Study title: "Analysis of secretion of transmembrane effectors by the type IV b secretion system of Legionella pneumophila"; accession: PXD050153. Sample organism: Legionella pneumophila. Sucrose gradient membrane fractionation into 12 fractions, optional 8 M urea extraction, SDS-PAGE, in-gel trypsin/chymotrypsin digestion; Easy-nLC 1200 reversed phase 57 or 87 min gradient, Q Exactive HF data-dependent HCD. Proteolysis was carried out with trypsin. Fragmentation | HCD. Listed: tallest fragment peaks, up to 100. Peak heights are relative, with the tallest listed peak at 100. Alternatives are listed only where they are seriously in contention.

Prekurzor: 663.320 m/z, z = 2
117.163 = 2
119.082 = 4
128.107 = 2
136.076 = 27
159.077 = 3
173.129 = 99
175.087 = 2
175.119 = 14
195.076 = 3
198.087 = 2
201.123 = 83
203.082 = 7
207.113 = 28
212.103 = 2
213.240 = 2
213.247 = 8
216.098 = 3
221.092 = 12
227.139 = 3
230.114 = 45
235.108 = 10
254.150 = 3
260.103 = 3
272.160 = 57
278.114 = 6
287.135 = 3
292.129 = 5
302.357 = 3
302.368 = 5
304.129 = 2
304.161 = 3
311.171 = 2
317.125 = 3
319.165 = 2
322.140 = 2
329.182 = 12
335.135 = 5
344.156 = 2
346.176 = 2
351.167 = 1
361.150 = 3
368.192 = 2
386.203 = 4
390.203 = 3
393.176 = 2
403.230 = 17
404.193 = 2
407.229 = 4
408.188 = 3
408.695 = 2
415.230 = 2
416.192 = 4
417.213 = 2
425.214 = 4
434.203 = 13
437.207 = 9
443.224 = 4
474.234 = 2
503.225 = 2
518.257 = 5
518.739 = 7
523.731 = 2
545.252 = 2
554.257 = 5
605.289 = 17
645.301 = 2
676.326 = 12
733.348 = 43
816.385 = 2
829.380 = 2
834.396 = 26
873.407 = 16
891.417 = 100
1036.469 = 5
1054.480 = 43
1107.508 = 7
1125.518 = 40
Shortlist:
  SIAYGTGASDVER	99%
Chemical formula: C55H88N16O22 | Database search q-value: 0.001 | From protein: Outer membrane protein assembly factor BamB (bamB, Q5X521) | Residues: 223-235 | Protein's organism: Legionella pneumophila
Interpreted peaks: 136.076 [Y immonium] | 159.077 [int GT] | 173.129 [a2] | 175.119 [y1] | 198.087 [int GTG-H2O] | 201.123 [b2] | 207.113 [int AY-CO] | 212.103 [int TGA-H2O] | 216.098 [int GTG] | 221.092 [int YG] | 230.114 [int TGA] | 235.108 [int AY] | 254.150 [b3-H2O] | 272.160 [b3] | 287.135 [y2-NH3] | 292.129 [int AYG] | 304.129 [int YGT-H2O] | 304.161 [y2] | 322.140 [int YGT] | 386.203 [y3-NH3] | 393.176 [int AYGT] | 403.230 [y3] | 408.695 [y8-H2O 2+] | 417.213 [b4-H2O] | 437.207 [y9-H2O 2+] | 474.234 [b5-H2O] | 518.257 [y4] | 518.739 [y10-H2O 2+] | 554.257 [y11-H2O 2+] | 605.289 [y5] | 676.326 [y6] | 733.348 [y7] | 816.385 [y8-H2O] | 834.396 [y8] | 873.407 [y9-H2O] | 891.417 [y9] | 1036.469 [y10-H2O] | 1054.480 [y10] | 1107.508 [y11-H2O] | 1125.518 [y11]